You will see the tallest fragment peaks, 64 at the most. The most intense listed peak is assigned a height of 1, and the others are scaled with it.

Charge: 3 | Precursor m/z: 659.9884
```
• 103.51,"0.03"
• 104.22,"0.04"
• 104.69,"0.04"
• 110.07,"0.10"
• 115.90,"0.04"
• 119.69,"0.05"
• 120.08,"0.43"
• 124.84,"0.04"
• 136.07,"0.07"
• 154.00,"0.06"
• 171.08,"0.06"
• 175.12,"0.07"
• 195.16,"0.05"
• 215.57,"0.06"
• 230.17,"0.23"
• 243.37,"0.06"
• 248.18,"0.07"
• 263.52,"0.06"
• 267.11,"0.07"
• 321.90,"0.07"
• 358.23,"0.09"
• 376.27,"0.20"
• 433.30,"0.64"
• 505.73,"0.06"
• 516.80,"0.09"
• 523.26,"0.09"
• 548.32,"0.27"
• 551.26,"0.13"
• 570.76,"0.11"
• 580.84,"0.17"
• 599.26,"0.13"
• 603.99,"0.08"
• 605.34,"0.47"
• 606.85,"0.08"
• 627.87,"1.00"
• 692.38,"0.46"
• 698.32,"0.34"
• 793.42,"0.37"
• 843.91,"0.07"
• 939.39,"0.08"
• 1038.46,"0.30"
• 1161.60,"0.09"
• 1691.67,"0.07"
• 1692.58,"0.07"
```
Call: VGQEHFPNEFTSGDGK[+229.1629] [confident]
PTMs: a TMT 6/10/11-plex tag on K16; Elemental formula: C84[13C]4H129N22[15N]O29; Precursor error: +0.1 ppm; Protein: CN hydrolase domain-containing protein (UPB1, A0ABI8A9B9); Protein positions: 289-304; Species: Felis catus
Peak annotations: 110.07 imm H, 120.08 imm F, 230.17 cleaved tag, 267.11 int. EH, 376.27 y(1)+, 433.30 y(2)+, 523.26 a(5)+, 548.32 y(3)+, 551.26 b(5)+, 605.34 y(4)+, 692.38 y(5)+, 698.32 b(6)+, 793.42 y(6)+, 1038.46 b(9)+

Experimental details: The origin of the sample is Felis catus. Proteolysis: trypsin. The instrument in this experiment was Orbitrap Fusion Lumos.